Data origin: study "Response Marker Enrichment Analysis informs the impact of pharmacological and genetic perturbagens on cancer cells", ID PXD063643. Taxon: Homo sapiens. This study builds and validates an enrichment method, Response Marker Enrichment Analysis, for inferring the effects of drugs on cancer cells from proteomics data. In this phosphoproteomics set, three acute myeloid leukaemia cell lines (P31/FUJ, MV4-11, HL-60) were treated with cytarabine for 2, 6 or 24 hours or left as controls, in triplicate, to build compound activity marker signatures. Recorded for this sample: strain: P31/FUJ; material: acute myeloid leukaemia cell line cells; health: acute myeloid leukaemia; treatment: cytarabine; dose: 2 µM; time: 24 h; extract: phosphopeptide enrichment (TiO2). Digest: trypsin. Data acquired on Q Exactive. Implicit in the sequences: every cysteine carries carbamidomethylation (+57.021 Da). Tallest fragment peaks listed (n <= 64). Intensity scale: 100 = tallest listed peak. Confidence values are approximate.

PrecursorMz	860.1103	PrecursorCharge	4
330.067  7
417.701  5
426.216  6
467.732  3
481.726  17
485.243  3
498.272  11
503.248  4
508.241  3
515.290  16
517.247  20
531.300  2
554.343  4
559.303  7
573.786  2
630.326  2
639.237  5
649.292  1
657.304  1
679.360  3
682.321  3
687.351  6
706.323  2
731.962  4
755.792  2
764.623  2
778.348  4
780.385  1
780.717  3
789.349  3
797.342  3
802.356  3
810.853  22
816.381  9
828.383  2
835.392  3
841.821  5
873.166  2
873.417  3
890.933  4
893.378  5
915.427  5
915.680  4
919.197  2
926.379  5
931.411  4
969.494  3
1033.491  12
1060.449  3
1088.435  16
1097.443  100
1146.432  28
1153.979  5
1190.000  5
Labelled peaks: y(4) 515.290, y(5) 630.326, y(7) 816.381, y(8) 931.411, y(9) 1060.449, y(20)++ 1146.432, y(20)+++ 764.623, b(6) 559.303, b(7) 687.351, b(8)++ 417.701, b(9)++ 481.726, b(10) 1033.491, b(10)++ 517.247, b(11)++ 573.786, b(30)+++ 1088.435, y(4)-NH3 498.272, y(15)-H3PO4++ 841.821, y(20)-H3PO4++ 1097.443, y(21)-H3PO4++ 1153.979, b(10)-CH4SO 969.494, b(10)-H2O++ 508.241, a(6) 531.300, PEDAVH internal 649.292, PGVQM[Oxidation]Q internal 657.304
Call: PHAPGVQM[Oxidation]QAIPEDAVHEDS[Phospho]GDEDGEDPDKR, probability 0.90
Calculated monoisotopic mass: 3436.4151 Da; Precursor mass error: -0.9 ppm; Explained intensity: 69%; Bonds covered: 12 of 30; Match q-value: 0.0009; Observed mass: 3436.412 Da; Order taken from the database: P1-V6, P12-D22, G25-E26, P28-K30